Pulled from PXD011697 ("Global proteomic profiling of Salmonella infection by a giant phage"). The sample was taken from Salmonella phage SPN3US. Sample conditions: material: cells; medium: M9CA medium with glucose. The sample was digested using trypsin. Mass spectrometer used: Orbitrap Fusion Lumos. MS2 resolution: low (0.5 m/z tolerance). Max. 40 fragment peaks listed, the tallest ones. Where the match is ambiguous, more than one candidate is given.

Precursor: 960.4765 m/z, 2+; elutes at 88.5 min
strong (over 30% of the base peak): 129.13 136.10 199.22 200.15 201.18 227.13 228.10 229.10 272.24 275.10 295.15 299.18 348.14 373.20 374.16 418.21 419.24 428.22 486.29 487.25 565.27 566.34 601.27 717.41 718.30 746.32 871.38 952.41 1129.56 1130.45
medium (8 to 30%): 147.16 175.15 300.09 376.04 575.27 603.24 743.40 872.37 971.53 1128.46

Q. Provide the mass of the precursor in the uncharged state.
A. Computed: 1918.938 Da. Method: (m/z − 1.00728) × 2.

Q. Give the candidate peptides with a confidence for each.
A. NIAEFVEM[Oxidation]VQAADITPR (firm)

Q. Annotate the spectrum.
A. 175.15 [y1] | 200.15 [a2] | 228.10 [b2] | 272.24 [y2] | 299.18 [b3] | 373.20 [y3] | 428.22 [b4] | 486.29 [y4] | 575.27 [b5] | 601.27 [y5] | 743.40 [y7] | 871.38 [y8] | 872.37 [y8 isotope]

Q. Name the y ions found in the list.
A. y1, y2, y3, y4, y5, y7 and y8.

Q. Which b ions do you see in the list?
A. b2, b3, b4 and b5.